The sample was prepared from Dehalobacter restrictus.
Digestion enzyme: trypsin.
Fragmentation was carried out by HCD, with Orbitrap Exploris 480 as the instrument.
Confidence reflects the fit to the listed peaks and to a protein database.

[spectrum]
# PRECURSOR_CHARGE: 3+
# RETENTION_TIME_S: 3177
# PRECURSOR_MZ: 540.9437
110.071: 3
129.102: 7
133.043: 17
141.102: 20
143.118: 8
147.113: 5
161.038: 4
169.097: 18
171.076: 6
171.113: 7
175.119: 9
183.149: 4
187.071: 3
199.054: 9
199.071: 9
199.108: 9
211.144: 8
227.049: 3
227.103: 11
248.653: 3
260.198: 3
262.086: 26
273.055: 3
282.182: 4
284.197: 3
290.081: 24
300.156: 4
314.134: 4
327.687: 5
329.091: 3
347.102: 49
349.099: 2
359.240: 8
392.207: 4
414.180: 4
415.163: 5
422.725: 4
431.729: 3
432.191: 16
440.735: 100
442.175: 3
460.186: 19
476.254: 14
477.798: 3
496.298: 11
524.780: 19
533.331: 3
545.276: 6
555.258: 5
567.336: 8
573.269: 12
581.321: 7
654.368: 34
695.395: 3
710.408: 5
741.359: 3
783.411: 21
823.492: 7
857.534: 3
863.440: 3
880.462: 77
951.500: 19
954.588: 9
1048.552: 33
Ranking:
- C[Carbamidomethyl]EGILPAPESAHALR (prob. 0.99)
Mods: carbamidomethylation on C1
Elemental formula: C69H113N21O22S
Monoisotopic mass: 1619.8090 Da
Mass error: +0.2 ppm
Bond coverage: 12 of 14
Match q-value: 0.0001
Source protein: tryptophan synthase (GQ588_08295, A0A857DH23)
Protein positions: 379-393
Protein's organism: Dehalobacter restrictus
Order not fixed by the main ion series: C1-E2, A13-L14
Matched peaks:
immonium H 110.071
a1+ 133.043
int PA-CO 141.102
int GI-CO 143.118
int PA 169.097
int GI 171.113
y1+ 175.119
int LP-CO 183.149
int EG 187.071
int PE-CO 199.108
int LP 211.144
int PE 227.103
y4++ 248.653
a2+ 262.086
int LPA 282.182
int GIL 284.197
b2+ 290.081
int EGI 300.156
int PES 314.134
y6++ 327.687
b3-H2O+ 329.091
b3+ 347.102
y3+ 359.240
y7++ 392.207
y8-H2O++ 431.729
a4+ 432.191
y8++ 440.735
b4-H2O+ 442.175
b4+ 460.186
y9++ 476.254
y4+ 496.298
y10++ 524.780
a5+ 545.276
b5-H2O+ 555.258
y5+ 567.336
b5+ 573.269
y11++ 581.321
y6+ 654.368
b7+ 741.359
y7+ 783.411
y8-NH3+ 863.440
y8+ 880.462
y9+ 951.500
y10+ 1048.552